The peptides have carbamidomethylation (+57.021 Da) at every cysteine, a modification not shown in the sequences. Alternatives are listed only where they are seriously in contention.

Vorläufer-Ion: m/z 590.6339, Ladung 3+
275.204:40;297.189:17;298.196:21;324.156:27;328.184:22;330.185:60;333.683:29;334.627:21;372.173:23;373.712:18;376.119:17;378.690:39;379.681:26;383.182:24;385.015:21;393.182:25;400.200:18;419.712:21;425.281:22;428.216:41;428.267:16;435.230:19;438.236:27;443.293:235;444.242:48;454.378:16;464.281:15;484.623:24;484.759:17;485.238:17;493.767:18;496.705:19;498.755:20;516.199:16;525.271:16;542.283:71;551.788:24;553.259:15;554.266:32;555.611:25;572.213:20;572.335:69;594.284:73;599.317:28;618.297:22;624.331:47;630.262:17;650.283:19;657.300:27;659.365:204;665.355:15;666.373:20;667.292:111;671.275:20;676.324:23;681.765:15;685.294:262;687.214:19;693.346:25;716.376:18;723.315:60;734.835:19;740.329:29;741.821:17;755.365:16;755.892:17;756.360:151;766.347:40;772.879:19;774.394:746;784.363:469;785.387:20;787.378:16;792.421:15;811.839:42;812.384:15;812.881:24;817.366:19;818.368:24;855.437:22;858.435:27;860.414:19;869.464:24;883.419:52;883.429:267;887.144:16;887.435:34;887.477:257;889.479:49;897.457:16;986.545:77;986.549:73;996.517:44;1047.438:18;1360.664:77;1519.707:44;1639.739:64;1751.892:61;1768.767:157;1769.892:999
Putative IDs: {"[-17.0265]-QGKIDCVVIDSEPAKK": "99%"}
Modified residues: cyclisation to pyroglutamate on the N-terminus | Formula: C76H128N20O26S | Precursor error: -13.0 ppm | Share of listed intensity explained: 67% | Bonds covered: 11 of 15 | Neutral mass: 1768.880 Da
Annotation: 1769.892: parent, 774.394: y7, 784.363: b7, 883.429: b8, 685.294: b6, 887.477: y8, 443.293: y4, 659.365: y6, 667.292: b6-H2O, 1360.664: y12, 986.549: y9, 572.335: y5, 330.185: y6++, 444.242: y8++, 996.517: b9, 275.204: y2, 766.347: b7-H2O, 378.690: y7-H2O++, 657.300: a6, 812.881: b15++ iso1, 869.464: y8-H2O, 425.281: y4-H2O, 855.437: a8, 328.184: int VID, 498.755: b9++, 435.230: y8-H2O++, 493.767: y9++, 297.189: int PAK, 525.271: b5, 792.421: y14-H2O++, 812.384: b15++

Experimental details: Peptides were generated by digestion with trypsin.